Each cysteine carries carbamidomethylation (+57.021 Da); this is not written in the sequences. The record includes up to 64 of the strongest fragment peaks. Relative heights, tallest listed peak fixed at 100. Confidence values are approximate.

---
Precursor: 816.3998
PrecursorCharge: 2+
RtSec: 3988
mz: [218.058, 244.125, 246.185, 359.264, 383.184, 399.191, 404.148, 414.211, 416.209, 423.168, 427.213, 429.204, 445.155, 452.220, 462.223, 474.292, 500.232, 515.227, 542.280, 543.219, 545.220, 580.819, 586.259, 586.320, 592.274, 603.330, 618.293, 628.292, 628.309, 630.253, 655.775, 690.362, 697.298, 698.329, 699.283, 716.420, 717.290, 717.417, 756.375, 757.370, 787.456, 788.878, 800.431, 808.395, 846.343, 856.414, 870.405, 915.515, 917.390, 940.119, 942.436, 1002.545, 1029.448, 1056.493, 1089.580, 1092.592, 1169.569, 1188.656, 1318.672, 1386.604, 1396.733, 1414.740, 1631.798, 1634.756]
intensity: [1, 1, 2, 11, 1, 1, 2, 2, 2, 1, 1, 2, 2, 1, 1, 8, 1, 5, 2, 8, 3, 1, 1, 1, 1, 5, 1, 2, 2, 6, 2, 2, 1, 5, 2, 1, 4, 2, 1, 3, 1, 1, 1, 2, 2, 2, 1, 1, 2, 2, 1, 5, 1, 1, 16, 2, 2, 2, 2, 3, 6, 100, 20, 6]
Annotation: {"246.19": "y2 +KV", "359.26": "y3 +L", "474.29": "y4 +D", "603.33": "y5 +E", "716.42": "y6 +L", "787.46": "y7 +A", "915.52": "y8 +Q", "1002.55": "y9 +S", "1089.58": "y10 +S", "1188.66": "y11 +V", "1414.74": "y13 +PE", "218.06": "b2 +GC", "543.22": "b5 +PEV", "630.25": "b6 +S", "717.29": "b7 +S", "1386.60": "b13", "586.32": "y11-NH3^2", "1396.73": "y13-H2O", "699.28": "b7-H2O", "515.23": "a5", "1631.80": "precursor", "500.23": "internal-PEVSS", "628.29": "internal-PEVSSQ"}
Peptide call: GCPEVSSQALEDLKV (confidence 99%)
PTMs: only the fixed ones
Monoisotopic mass: 1630.7872 Da
Precursor mass error: -1.3 ppm
Bonds covered: 11 of 14
Observed mass: 1630.785 Da
Specificity: one end was not made by the enzyme

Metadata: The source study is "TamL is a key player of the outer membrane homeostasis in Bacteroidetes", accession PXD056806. The sample was taken from Flavobacterium johnsoniae. Sample details: medium: CYE medium. Proteolysis was carried out with trypsin. The data come from timsTOF Pro.